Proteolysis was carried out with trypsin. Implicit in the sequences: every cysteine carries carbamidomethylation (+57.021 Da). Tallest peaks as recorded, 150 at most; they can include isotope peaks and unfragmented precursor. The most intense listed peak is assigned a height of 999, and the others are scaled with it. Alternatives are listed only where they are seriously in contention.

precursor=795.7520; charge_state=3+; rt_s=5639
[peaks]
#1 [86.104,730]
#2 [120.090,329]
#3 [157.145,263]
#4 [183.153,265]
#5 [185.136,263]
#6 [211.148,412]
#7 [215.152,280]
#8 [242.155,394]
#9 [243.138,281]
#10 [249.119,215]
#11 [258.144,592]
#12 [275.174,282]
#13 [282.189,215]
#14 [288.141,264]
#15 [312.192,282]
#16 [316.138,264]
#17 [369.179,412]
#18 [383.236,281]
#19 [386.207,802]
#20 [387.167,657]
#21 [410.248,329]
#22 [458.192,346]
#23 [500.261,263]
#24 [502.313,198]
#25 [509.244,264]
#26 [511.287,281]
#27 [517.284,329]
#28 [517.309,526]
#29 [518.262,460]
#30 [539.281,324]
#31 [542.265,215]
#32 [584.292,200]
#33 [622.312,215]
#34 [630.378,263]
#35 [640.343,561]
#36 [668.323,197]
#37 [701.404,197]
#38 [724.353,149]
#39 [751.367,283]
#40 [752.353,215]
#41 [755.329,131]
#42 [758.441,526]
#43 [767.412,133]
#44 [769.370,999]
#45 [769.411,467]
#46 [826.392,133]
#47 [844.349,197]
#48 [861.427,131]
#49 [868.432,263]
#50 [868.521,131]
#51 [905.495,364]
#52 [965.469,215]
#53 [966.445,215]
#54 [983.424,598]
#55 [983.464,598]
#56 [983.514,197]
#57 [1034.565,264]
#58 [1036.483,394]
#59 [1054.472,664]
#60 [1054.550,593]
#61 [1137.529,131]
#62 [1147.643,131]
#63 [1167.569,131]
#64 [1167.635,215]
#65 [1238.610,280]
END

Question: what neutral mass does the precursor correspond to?
A neutral mass of 2384.234 Da follows from (m/z − 1.00728) × 3.

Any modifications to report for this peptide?
No modifications to list.

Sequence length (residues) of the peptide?
22 amino acid residues.

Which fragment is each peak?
{"275.174": "y2 +QK", "517.309": "y4 +IE", "630.378": "y5 +I", "701.404": "y6 +A", "758.441": "y7 +G", "905.495": "y8 +F", "1034.565": "y9 +E", "1147.643": "y10 +L", "312.192": "b3 +TPI", "383.236": "b4 +A", "511.287": "b5 +Q", "640.343": "b6 +E", "769.370": "b7 +E", "868.432": "b8 +V", "983.464": "b9 +D", "1054.472": "b10 +A", "1167.569": "b11 +L", "1238.610": "b12 +A", "258.144": "y2-NH3", "386.207": "y3-H2O", "500.261": "y4-NH3", "622.312": "b6-H2O", "751.367": "b7-H2O", "752.353": "b7-NH3", "965.469": "b9-H2O", "966.445": "b9-NH3", "1036.483": "b10-H2O", "243.138": "LE internal", "458.192": "AQEE internal", "539.281": "PIAQE internal", "668.323": "PIAQEE internal"}

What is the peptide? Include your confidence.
{"TPIAQEEVDALALEFGAIIEQK": 0.99}

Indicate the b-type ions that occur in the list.
b3, b4, b5, b6, b7, b8, b9, b10, b11 and b12.

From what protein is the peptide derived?
phosphoglycolate phosphatase (AM496_04235, A0ABD4B5U6, Helicobacter pylori), residues 69 to 90; it is shared, with other genes numbering 8.

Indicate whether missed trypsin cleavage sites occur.
Missed cleavages: none.

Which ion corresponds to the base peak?
The ion b7 accounts for m/z 769.370: the first 7 residues (TPIAQEE), charge 1+.